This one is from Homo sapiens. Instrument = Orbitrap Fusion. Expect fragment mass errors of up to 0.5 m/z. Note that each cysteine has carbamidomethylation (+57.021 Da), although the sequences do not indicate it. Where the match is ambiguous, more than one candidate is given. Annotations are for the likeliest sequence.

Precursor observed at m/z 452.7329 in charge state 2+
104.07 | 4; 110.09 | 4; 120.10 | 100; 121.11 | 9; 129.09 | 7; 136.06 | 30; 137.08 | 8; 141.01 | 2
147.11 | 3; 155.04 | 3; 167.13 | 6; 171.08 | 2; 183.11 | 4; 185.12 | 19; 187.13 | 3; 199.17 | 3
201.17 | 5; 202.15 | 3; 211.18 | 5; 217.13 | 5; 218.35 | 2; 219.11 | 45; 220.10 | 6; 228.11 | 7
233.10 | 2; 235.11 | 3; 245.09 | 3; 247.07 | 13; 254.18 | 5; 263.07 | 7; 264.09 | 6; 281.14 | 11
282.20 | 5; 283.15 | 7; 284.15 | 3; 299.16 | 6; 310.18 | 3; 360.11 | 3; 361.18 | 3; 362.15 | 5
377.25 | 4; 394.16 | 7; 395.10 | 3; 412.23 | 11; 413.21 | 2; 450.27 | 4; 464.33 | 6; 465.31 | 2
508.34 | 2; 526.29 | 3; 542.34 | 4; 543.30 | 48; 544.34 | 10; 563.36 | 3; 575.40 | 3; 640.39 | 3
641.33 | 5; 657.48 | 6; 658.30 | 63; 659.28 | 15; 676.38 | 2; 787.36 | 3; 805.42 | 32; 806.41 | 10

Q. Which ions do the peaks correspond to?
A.
m/z 185.12: y1
m/z 299.16: y2
m/z 412.23: y3
m/z 543.30: y4
m/z 658.30: y5
m/z 805.42: y6
m/z 247.07: b2
m/z 362.15: b3
m/z 167.13: y1-H2O
m/z 281.14: y2-H2O
m/z 526.29: y4-NH3
m/z 640.39: y5-H2O
m/z 641.33: y5-NH3
m/z 787.36: y6-H2O
m/z 219.11: a2
m/z 104.07: M immonium
m/z 120.10: F immonium
m/z 413.21: y3 isotope
m/z 544.34: y4 isotope
m/z 659.28: y5 isotope
m/z 806.41: y6 isotope

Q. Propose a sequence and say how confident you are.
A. VFDMLNR[Label:13C(6)15N(4)] 99%

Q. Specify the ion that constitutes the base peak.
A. m/z 120.10 is F immonium: the immonium ion of phenylalanine.

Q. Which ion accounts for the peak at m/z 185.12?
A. The peak at m/z 185.12 is assigned to y1, which represents the last residue (R), charge 1+.